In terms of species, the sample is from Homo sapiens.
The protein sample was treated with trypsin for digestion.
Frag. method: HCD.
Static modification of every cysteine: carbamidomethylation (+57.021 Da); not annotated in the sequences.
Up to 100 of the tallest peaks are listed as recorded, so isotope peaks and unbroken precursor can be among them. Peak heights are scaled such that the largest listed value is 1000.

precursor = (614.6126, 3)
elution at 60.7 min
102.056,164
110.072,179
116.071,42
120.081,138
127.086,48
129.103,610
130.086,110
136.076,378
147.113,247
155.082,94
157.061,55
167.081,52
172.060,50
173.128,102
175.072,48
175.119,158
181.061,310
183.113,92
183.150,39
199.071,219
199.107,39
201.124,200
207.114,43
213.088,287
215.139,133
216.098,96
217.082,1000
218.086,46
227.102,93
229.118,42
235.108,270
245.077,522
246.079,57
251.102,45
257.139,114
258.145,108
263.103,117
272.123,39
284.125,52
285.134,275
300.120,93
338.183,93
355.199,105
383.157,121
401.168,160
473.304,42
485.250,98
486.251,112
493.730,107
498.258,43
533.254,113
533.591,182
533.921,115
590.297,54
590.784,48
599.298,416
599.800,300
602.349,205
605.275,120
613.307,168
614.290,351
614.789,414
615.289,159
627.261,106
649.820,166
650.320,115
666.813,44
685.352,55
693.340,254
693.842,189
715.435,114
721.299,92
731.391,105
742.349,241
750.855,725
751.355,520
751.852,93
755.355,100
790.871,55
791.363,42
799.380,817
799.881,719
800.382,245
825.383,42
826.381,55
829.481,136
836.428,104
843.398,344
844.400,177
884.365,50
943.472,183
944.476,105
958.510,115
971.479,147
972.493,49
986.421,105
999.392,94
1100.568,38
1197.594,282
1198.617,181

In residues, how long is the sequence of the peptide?
15 amino acid residues.

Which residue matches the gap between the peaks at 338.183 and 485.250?
Delta = 147.067; match: phenylalanine (F) (residue mass 147.068).

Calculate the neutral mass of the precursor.
1840.816 Da, where the mass equals 3 times (m/z − 1.00728).

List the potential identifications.
DEPN[+0.9840]STPEKTEQFYR
Conf.: 99%

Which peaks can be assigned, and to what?
102.056 -> imm(E); 120.081 -> imm(F); 136.076 -> imm(Y); 175.119 -> y1; 199.107 -> internal-TP; 213.088 -> internal-PN[+0.9840]; 217.082 -> a2; 218.086 -> a2 13C; 227.102 -> internal-EP; 245.077 -> b2; 246.079 -> b2 13C; 258.145 -> internal-EK; 300.120 -> internal-PN[+0.9840]S; 338.183 -> y2; 355.199 -> internal-PEK; 401.168 -> internal-PN[+0.9840]ST; 485.250 -> y3; 486.251 -> y7 2+; 533.254 -> y13 3+; 533.591 -> y13 3+ 13C; 533.921 -> y13 3+ 13C2; 590.297 -> y9-H2O 2+; 590.784 -> y9-NH3 2+; 599.298 -> y9 2+; 599.800 -> y9 2+ 13C; 627.261 -> internal-PN[+0.9840]STPE; 649.820 -> y10 2+; 650.320 -> y10 2+ 13C; 693.340 -> y11 2+; 693.842 -> y11 2+ 13C; 742.349 -> y5; 750.855 -> y12 2+; 751.355 -> y12 2+ 13C; 751.852 -> y12 2+ 13C2; 790.871 -> y13-NH3 2+; 799.380 -> y13 2+; 799.881 -> y13 2+ 13C; 800.382 -> y13 2+ 13C2; 825.383 -> y6-H2O; 826.381 -> y6-NH3; 843.398 -> y6; 844.400 -> y6 13C; 1197.594 -> y9